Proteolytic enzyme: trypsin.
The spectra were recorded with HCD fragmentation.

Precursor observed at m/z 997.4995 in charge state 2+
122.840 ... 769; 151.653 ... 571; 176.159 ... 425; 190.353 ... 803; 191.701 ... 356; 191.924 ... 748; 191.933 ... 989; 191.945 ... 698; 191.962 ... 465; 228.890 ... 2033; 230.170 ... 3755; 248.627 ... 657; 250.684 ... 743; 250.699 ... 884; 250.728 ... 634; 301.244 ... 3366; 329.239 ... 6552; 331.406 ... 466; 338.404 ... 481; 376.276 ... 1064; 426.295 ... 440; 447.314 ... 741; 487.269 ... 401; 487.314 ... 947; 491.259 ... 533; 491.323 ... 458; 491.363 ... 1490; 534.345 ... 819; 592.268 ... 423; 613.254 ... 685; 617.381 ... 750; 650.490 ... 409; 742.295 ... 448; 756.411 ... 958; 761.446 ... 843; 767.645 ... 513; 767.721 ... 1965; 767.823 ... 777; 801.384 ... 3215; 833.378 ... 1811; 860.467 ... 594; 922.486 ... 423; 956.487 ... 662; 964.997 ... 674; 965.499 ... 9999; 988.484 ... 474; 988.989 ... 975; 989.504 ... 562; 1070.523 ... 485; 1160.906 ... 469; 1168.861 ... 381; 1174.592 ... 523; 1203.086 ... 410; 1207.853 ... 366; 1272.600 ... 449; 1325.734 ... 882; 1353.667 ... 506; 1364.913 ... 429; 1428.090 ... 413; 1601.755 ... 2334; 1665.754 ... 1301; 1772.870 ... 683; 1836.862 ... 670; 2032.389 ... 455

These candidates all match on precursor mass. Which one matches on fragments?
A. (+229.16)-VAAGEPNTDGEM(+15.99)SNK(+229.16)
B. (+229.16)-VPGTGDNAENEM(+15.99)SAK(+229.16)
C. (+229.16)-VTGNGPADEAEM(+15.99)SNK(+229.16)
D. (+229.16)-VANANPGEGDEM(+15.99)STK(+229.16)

B
b and y ions matched in the spectrum: 4 for A, 9 for B, 6 for C and 4 for D.

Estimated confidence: 99%
Ions assigned: 376.276 (y1) | 447.314 (y2) | 534.345 (y3) | 1665.754 (y14) | 833.378 (y14^2) | 329.239 (b1) | 426.295 (b2) | 756.411 (b6) | 1070.523 (b9) | 617.381 (y4-CH4SO) | 860.467 (y6-CH4SO) | 989.504 (y7-CH4SO) | 1174.592 (y9-CH4SO) | 1601.755 (y14-CH4SO) | 801.384 (y14-CH4SO^2) | 301.244 (a1) | 965.499 (precursor-CH4SO^2) | 988.484 (precursor-H2O^2) | 988.989 (precursor-NH3^2) | 230.170 (cleaved tag)